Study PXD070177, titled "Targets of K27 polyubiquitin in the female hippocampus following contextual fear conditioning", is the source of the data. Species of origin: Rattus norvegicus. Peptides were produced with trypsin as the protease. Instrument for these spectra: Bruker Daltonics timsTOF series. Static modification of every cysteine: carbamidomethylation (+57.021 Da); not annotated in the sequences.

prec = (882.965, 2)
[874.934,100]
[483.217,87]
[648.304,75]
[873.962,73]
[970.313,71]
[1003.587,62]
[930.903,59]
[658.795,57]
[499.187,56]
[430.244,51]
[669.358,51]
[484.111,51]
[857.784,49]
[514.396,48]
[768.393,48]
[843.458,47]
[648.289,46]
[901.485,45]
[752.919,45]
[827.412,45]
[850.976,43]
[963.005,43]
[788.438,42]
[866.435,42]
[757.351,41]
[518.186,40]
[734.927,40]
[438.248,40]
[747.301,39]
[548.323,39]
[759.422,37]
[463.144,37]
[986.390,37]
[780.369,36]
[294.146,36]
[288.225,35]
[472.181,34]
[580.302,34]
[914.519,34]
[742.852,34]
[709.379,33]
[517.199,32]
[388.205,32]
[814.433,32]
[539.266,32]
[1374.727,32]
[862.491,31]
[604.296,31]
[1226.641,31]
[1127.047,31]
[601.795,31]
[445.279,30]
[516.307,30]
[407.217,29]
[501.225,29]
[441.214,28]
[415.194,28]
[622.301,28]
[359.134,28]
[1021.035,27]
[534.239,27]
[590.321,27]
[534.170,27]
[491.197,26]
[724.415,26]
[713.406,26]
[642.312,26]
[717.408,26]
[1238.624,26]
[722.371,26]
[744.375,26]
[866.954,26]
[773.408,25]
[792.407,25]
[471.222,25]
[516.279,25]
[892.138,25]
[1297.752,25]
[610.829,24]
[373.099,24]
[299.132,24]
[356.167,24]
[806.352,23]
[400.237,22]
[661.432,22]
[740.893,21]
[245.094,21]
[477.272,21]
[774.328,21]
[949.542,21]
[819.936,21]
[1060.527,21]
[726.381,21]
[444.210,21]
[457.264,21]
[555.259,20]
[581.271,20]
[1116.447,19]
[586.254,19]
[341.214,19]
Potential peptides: unassigned
Neutral mass: 1763.915 Da